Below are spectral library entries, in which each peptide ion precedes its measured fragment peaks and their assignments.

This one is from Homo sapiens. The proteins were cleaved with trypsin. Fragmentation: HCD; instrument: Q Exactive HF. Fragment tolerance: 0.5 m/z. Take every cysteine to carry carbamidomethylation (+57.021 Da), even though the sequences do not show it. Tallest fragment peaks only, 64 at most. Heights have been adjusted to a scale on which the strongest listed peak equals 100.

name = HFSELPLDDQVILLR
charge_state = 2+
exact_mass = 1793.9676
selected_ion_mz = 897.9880
mz  Height  ion
1511.87  15  y13+ isotope
1510.77  20  y13+
1294.81  15  y11+
1250.59  13
1182.63  59
1181.69  90  y10+
971.50  10  y8+
857.58  18  y7+ isotope
856.48  40  y7+
781.44  11
777.35  18
761.35  19
742.45  20  y6+ isotope
741.46  45  y6+
690.30  12
668.32  14
614.27  17  b5+
586.25  17  a5+
569.26  22
501.27  30  b4+
483.24  11  b4-H2O+
473.35  10
460.18  10
458.07  13
443.16  11
441.18  17
430.25  15
413.19  18
401.21  14  y3+
397.26  12
372.07  13  b3+
364.22  11
357.24  11
354.10  11  b3-H2O+
346.15  16
343.25  12
328.24  10
326.17  14
324.08  30
316.17  13
310.13  10
286.18  14
285.16  100  b2+
284.15  18
258.06  14
257.07  71  a2+
251.19  12
240.13  10
235.20  15
229.23  12
226.22  10
225.16  12
217.19  11
212.14  27
204.22  14
201.16  16
200.16  11
199.18  18
197.18  11
183.21  13
175.14  31  y1+
136.12  30
130.12  10
129.20  41
Probability correct: 0.99